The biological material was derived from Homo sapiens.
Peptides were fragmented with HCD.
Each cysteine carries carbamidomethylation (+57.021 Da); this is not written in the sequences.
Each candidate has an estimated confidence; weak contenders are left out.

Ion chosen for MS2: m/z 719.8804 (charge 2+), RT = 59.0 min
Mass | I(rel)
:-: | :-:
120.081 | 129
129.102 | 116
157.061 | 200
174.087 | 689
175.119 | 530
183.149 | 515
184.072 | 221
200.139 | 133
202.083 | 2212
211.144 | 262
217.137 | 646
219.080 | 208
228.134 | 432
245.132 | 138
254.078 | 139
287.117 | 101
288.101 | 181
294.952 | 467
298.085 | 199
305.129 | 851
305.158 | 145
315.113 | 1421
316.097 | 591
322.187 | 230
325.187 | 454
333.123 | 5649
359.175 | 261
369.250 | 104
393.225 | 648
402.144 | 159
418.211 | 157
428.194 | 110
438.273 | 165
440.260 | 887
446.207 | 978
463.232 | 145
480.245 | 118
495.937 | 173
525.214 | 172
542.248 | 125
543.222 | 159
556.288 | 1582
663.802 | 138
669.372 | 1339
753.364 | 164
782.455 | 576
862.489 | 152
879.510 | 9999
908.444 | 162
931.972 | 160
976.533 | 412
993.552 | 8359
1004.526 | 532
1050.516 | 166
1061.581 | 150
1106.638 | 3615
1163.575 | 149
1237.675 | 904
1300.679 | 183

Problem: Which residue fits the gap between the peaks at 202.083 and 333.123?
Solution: Here the gap is 131.040, a match for methionine (M) with its residue mass of 131.040.

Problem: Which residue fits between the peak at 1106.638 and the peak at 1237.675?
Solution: Gap of 131.037 observed, consistent with residue mass 131.040 for methionine (M).

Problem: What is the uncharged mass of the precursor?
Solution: Taking the proton mass 1.00728 off the m/z and then multiplying by 2 gives 1437.746 Da.

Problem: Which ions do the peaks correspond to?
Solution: 879.51 -> y7, 993.55 -> y8, 333.12 -> b3, 1106.64 -> y9, 202.08 -> b2, 556.29 -> y4, 315.11 -> b3-H2O, 669.37 -> y5, 446.21 -> b4, 1237.68 -> y10, 440.26 -> y7²⁺, 305.13 -> a3, 174.09 -> a2, 393.23 -> y3, 217.14 -> int(MI-CO), 316.10 -> b3-NH3, 782.46 -> y6, 175.12 -> y1, 183.15 -> int(PI-CO), 325.19 -> int(INP), 228.13 -> int(IN), 976.53 -> y8-NH3, 211.14 -> int(PI), 359.18 -> int(MIN), 322.19 -> y2, 184.07 -> b2-H2O, 219.08 -> int(SM), 438.27 -> int(INPI), 753.36 -> b7-NH3, 543.22 -> b5-NH3, 418.21 -> a4, 862.49 -> y7-NH3, 305.16 -> y2-NH3, 245.13 -> int(MI), 200.14 -> int(IN-CO), 120.08 -> immonium F, 428.19 -> b4-H2O

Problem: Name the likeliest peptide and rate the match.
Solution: NSMINPIIYAFR
Chance of being right: 99%
Competing matches: n/a

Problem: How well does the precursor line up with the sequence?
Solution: We calculate m/z 719.8792, so the error is +1.7 ppm.

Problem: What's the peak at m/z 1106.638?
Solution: It is y9 at m/z 1106.638: the last 9 residues (INPIIYAFR), charge 1+.

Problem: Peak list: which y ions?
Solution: y1, y2, y3, y4, y5, y6, y7, y8, y9 and y10.